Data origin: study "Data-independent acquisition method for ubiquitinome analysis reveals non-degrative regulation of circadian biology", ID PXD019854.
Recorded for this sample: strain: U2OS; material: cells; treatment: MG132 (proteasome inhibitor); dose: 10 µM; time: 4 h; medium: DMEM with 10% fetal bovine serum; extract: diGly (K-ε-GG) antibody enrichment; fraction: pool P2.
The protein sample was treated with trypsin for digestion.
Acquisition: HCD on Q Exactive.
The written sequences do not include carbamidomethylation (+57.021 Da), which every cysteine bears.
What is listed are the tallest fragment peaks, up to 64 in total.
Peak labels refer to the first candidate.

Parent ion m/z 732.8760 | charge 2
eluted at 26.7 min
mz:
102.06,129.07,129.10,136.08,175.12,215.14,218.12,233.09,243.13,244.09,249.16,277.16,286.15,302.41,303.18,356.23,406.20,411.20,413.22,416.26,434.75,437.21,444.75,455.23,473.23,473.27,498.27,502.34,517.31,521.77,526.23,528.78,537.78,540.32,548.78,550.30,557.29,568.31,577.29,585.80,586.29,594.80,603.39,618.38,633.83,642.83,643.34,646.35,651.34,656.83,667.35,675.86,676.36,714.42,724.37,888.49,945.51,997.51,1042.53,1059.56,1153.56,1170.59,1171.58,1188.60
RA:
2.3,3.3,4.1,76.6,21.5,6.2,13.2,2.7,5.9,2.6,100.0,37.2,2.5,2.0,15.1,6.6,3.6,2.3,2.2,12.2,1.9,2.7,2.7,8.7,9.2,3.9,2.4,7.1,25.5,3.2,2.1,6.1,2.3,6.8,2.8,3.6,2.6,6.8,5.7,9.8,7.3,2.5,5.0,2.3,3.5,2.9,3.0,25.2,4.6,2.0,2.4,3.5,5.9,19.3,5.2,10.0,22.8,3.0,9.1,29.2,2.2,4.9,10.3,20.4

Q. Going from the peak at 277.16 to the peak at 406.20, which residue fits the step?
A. The separation is 129.04, consistent with glutamate (E) at residue mass 129.04.

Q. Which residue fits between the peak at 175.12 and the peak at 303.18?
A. Between the peaks lies a gap of 128.06, matching glutamine (Q), for which the residue mass is 128.06.

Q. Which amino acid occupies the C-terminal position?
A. Arginine, written R.

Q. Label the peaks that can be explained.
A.
175.12,y1
303.18,y2
416.26,y3
517.31,y4
646.35,y5
888.49,y6
444.75,y6++
945.51,y7
1059.56,y8
1188.60,y9
594.80,y9++
651.34,y10++
277.16,b2
406.20,b3
286.15,y2-NH3
1042.53,y8-NH3
521.77,y8-NH3++
1170.59,y9-H2O
1171.58,y9-NH3
585.80,y9-H2O++
586.29,y9-NH3++
642.83,y10-NH3++
249.16,a2
724.37,precursor-NH3++
215.14,internal TL
243.13,internal LE
244.09,internal EN
102.06,immonium E
136.08,immonium Y
643.34,y10-NH3++ isotope

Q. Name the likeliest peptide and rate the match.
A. YLENGK[+114.0429]ETLQR (confidence 99%)